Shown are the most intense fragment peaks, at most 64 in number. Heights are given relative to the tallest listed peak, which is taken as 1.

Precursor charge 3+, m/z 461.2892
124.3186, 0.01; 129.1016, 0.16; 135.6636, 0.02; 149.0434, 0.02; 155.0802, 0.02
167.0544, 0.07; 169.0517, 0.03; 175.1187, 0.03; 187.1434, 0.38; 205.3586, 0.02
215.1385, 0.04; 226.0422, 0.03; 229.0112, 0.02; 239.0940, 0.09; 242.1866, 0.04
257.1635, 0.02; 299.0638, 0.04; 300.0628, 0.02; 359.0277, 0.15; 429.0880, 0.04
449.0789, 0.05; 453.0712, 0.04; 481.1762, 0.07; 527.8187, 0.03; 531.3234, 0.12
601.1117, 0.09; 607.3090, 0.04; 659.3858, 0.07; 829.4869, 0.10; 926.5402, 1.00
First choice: TIIKPGLQASVVR
Reliability: confident, 99%
Formula: C62H112N18O17
Calculated monoisotopic mass: 1380.8453 Da
Precursor mass error: +0.4 ppm
Explained intensity: 65%
Bond coverage: 7 of 12
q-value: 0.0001
Observed mass: 1380.846 Da
Peptide ends: one end was not made by the enzyme
Fragment matches: PG internal at 155.0802; y1 at 175.1187; a2 at 187.1434; b2 at 215.1385; IK internal at 242.1866; y2-NH3 at 257.1635; y10++ at 527.8187; y5 at 531.3234; y6 at 659.3858; y8 at 829.4869; y9 at 926.5402

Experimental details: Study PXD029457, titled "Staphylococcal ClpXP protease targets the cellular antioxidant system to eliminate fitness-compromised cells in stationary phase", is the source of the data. This sample is of Staphylococcus aureus origin. The peptides result from digestion with trypsin. Run on Orbitrap Fusion Lumos.